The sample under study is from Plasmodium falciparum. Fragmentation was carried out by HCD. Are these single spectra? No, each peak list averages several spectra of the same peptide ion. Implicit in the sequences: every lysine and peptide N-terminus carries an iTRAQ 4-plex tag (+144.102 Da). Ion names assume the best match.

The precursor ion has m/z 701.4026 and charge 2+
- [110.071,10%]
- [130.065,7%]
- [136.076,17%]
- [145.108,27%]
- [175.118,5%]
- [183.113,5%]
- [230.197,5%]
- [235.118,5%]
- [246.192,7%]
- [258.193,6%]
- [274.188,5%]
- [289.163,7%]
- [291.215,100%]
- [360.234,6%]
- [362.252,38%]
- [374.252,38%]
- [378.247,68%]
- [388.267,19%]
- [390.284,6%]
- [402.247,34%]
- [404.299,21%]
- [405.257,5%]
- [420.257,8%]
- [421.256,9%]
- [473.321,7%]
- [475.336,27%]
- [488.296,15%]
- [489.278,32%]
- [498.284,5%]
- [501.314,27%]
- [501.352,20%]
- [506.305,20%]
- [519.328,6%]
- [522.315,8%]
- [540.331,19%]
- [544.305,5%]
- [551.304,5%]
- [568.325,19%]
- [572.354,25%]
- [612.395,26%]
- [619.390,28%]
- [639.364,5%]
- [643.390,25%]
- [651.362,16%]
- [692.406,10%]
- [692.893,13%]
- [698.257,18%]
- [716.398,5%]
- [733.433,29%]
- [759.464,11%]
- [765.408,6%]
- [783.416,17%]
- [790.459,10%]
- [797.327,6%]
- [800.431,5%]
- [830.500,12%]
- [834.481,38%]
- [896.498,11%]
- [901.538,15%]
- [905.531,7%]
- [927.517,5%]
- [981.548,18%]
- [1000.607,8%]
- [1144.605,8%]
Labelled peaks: y(1) at 291.215 | y(2) at 378.247 | y(6) at 834.481 | y(3)-17 at 489.278 | y(5) at 733.433 | y(4) at 619.390 | tag ion at 145.108 | y(3) at 506.305 | a(3) at 540.331 | b(3) at 568.325 | y(7) at 981.548 | immonium Y at 136.076 | b(5) at 783.416 | b(4)-18 at 651.362 | y(3)-18 at 488.296 | prec-17^2 at 692.893 | b(6) at 896.498 | b(2) at 421.256 | y(8) at 1144.605 | b(5)-18 at 765.408 | y(2)-18 at 360.234 | b(1) at 258.193 | y(1)-17 at 274.188 | a(1) at 230.197
Potential peptides:
  LYFTNLQSK	0.99
Mods: only the fixed ones
Formula: C60[13C]6H104N14[15N]2O17
Monoisotopic mass: 1400.7907 Da
Explained intensity: 51%
Backbone bonds with an ion: 8 of 8
Residues the ladder does not order: none